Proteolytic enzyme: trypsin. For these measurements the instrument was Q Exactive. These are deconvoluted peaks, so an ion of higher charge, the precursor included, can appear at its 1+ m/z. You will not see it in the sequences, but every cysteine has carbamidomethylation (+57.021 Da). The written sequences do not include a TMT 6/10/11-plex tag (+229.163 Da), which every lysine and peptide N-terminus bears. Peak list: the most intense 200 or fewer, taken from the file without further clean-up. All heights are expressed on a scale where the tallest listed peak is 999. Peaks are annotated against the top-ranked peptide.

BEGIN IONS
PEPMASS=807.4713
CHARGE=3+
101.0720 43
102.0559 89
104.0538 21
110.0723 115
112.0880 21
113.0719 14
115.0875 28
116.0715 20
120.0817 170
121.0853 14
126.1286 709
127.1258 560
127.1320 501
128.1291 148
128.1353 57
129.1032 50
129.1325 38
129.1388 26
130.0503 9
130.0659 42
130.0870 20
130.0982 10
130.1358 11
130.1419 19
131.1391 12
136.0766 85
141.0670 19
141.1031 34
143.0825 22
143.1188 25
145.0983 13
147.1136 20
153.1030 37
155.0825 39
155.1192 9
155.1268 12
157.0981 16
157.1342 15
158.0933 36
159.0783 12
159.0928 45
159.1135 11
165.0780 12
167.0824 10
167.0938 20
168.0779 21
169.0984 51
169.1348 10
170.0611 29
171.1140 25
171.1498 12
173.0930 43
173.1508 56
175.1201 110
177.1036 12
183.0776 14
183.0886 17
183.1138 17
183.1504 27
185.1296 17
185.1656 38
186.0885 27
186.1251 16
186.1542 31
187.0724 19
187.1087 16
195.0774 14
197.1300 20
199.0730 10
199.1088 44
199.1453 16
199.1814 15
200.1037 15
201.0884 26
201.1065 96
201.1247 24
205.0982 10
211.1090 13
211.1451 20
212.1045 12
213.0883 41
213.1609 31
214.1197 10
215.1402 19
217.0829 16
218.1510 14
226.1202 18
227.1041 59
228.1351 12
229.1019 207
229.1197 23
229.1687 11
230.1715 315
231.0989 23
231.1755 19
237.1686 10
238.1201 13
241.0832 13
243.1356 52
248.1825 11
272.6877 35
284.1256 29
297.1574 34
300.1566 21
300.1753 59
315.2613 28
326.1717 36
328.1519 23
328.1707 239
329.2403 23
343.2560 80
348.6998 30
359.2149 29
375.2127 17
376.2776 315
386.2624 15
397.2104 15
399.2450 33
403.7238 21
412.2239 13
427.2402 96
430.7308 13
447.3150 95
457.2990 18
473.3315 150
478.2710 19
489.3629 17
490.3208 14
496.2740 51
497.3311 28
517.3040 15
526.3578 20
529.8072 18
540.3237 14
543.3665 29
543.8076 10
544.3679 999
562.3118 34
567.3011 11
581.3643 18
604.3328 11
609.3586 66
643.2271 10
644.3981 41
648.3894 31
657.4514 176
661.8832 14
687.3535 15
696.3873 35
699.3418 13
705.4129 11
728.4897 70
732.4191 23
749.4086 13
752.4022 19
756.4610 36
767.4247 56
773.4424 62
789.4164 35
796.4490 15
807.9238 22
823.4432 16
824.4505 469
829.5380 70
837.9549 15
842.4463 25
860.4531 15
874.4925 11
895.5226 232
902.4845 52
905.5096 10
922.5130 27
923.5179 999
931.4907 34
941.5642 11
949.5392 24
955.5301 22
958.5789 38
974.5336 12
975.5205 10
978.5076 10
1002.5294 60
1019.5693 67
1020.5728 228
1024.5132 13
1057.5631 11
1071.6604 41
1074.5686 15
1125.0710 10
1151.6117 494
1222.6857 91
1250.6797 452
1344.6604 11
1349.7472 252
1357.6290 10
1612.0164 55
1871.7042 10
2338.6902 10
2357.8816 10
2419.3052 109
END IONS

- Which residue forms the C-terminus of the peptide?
  Lysine [K].

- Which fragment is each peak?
  102.0559 -> immonium E | 104.0538 -> immonium M | 110.0723 -> immonium H | 126.1286 -> reporter ion | 127.1258 -> reporter ion | 127.1320 -> reporter ion | 128.1291 -> reporter ion | 128.1353 -> reporter ion | 129.1032 -> int. GV-CO | 129.1325 -> reporter ion | 129.1388 -> reporter ion | 130.1358 -> reporter ion | 130.1419 -> reporter ion | 131.1391 -> reporter ion | 141.0670 -> int. SA-H2O | 141.1031 -> int. PA-CO | 145.0983 -> int. TA-CO | 155.0825 -> int. TA-H2O | 157.0981 -> int. GV | 157.1342 -> int. AL-CO | 159.0783 -> int. SA | 169.0984 -> int. PA | 169.1348 -> int. VP-CO | 171.1498 -> int. VV-CO | 173.0930 -> int. TA | 183.1138 -> int. LS-H2O | 183.1504 -> int. LP-CO | 185.1296 -> int. AL | 185.1656 -> int. VL-CO | 197.1300 -> int. VP | 199.1453 -> int. VV | 201.1065 -> int. PM-CO | 201.1247 -> int. LS | 211.1451 -> int. LP | 213.0883 -> int. ET-H2O | 213.1609 -> int. VL | 215.1402 -> int. LE-CO | 228.1351 -> int. AGV | 229.1019 -> int. PM | 230.1715 -> tag ion | 231.0989 -> int. ET | 231.1755 -> tag ion isotope | 243.1356 -> int. LE | 272.6877 -> y3 2+ | 328.1707 -> int. VPM | 348.6998 -> b4 2+ | 359.2149 -> b1 | 375.2127 -> b5-H2O 2+ | 376.2776 -> y1 | 403.7238 -> b6-H2O 2+ | 427.2402 -> int. VPMV | 447.3150 -> y2 | 496.2740 -> b2 | 526.3578 -> y3-H2O | 540.3237 -> int. PMVVL | 544.3679 -> y3 | 567.3011 -> b9-H2O 2+ | 581.3643 -> a3 | 609.3586 -> b3 | 657.4514 -> y4 | 696.3873 -> b4 | 728.4897 -> y5 | 767.4247 -> b5 | 796.4490 -> b13 2+ | 824.4505 -> b6 | 829.5380 -> y6 | 837.9549 -> b14-H2O 2+ | 895.5226 -> a7 | 905.5096 -> b7-H2O | 923.5179 -> b7 | 958.5789 -> y7 | 1020.5728 -> b8 | 1071.6604 -> y8 | 1151.6117 -> b9 | 1222.6857 -> a10 | 1250.6797 -> b10 | 1349.7472 -> b11

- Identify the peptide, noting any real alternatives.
  EHLSAGVPMVVLETALPAK
Match confidence: confident

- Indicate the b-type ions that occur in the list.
  b1, b2, b3, b4, b5, b6, b7, b8, b9, b10, b11 and b13.